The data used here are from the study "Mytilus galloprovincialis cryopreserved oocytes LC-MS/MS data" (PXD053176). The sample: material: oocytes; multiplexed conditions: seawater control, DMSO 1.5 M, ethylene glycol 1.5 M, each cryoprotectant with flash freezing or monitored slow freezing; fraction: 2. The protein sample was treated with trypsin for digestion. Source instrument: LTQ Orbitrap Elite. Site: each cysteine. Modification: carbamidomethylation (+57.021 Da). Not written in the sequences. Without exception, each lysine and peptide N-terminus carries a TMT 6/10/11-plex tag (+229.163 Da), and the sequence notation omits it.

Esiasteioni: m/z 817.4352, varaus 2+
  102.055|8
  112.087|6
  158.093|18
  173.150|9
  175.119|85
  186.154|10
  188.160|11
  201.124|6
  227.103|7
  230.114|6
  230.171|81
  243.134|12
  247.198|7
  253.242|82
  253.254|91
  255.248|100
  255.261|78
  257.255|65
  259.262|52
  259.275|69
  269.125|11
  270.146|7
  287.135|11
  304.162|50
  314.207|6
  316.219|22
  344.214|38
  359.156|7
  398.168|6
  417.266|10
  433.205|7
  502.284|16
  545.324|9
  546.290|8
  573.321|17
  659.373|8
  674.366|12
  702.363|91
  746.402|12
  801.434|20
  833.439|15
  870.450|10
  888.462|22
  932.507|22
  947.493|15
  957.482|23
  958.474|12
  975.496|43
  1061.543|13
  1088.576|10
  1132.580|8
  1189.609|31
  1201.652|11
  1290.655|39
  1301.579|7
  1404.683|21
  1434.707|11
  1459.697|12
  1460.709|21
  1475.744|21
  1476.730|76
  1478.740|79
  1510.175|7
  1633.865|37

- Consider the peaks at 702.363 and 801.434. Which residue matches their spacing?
  Measured gap 99.071 versus residue mass 99.068: a match to valine (V).

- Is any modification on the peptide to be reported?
  The answer is no.

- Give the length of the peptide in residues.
  13 amino acid residues.

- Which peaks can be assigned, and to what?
  m/z 102.055: immonium E
m/z 112.087: immonium R-17
m/z 158.093: y1-17
m/z 175.119: y1
m/z 230.114: internal-TGA
m/z 230.171: cleaved tag
m/z 287.135: y2-17
m/z 304.162: y2
m/z 314.207: internal-SIL
m/z 316.219: a1
m/z 344.214: b1
m/z 359.156: internal-TGAE
m/z 417.266: a2
m/z 433.205: y3
m/z 502.284: b3
m/z 545.324: a4
m/z 546.290: y4
m/z 573.321: b4
m/z 659.373: y5
m/z 674.366: a5
m/z 702.363: b5
m/z 746.402: y6
m/z 801.434: b6
m/z 833.439: y7
m/z 870.450: b7-18
m/z 888.462: b7
m/z 932.507: y8
m/z 957.482: b8-18
m/z 958.474: b8-17
m/z 975.496: b8
m/z 1061.543: y9
m/z 1088.576: b9
m/z 1132.580: y10
m/z 1189.609: y11
m/z 1290.655: y12
m/z 1633.865: prec

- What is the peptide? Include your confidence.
  NTGAEVSSILEER
Confidence: almost certain
Also possible: none

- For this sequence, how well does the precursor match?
  The error is +2.2 ppm, given a calculated m/z of 817.4334.

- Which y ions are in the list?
  y1, y2, y3, y4, y5, y6, y7, y8, y9, y10, y11 and y12.

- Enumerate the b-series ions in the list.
  b1, b3, b4, b5, b6, b7, b8 and b9.